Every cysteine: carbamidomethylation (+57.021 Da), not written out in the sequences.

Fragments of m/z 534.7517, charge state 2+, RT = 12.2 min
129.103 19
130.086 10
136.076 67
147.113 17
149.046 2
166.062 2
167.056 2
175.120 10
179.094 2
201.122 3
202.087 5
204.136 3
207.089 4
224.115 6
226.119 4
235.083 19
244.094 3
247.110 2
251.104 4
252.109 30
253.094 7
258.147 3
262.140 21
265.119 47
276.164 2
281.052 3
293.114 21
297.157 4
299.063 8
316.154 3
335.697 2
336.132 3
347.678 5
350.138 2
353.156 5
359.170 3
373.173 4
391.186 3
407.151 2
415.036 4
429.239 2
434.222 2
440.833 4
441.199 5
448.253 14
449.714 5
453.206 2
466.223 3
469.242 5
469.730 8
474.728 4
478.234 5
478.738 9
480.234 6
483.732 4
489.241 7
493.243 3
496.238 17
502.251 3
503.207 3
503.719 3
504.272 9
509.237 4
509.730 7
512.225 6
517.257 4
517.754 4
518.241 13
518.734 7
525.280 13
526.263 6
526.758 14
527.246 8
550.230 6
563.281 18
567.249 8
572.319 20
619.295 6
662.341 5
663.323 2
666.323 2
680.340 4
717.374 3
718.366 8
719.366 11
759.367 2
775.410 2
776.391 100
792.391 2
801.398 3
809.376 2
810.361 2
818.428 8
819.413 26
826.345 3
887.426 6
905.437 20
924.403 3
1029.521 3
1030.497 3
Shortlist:
* YEGGVDATTR (confidence 99%)
Mods: none; Precursor mass error: +0.5 ppm; Cleavages seen: 8 of 9; Precursor neutral mass: 1067.489 Da
Fragment assignments: 136.08: imm. Y, 175.12: y1, 244.09: internal EGG, 265.12: a2, 276.16: y2, 293.11: b2, 350.14: b3, 407.15: b4, 448.25: y4, 563.28: y5, 662.34: y6, 719.37: y7, 759.37: y8-NH3, 776.39: y8, 887.43: y9-H2O, 905.44: y9

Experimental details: Proteins were proteolysed with trypsin. Precursors were fragmented using HCD; instrument: LTQ Orbitrap Elite.